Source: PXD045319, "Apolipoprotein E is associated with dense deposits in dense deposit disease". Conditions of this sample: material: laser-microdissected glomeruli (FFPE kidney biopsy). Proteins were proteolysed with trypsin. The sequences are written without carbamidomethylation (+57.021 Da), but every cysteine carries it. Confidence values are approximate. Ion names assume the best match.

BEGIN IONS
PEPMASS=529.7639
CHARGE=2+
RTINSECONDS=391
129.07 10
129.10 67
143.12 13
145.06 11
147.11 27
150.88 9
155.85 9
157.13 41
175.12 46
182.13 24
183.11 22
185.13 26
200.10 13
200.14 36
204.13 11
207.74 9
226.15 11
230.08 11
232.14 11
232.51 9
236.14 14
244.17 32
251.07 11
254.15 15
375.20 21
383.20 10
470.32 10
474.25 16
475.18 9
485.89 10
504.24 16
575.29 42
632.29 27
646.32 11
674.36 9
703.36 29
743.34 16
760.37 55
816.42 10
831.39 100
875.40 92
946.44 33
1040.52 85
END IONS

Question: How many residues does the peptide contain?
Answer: It contains 9 residues.

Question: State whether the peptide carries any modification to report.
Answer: No, there is none to report.

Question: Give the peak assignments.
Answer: 175.12 y1 +R; 375.20 y3 +AE; 504.24 y4 +E; 632.29 y5 +Q; 831.39 y7 +AQ; 200.14 a2

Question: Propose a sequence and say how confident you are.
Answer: QVAQQEAER
Match probability: 90%

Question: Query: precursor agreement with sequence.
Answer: Calc. m/z 529.7649, error -1.9 ppm.

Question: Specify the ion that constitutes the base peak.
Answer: Ion y7 is the peak at m/z 831.39: the last 7 residues (AQQEAER), charge 1+.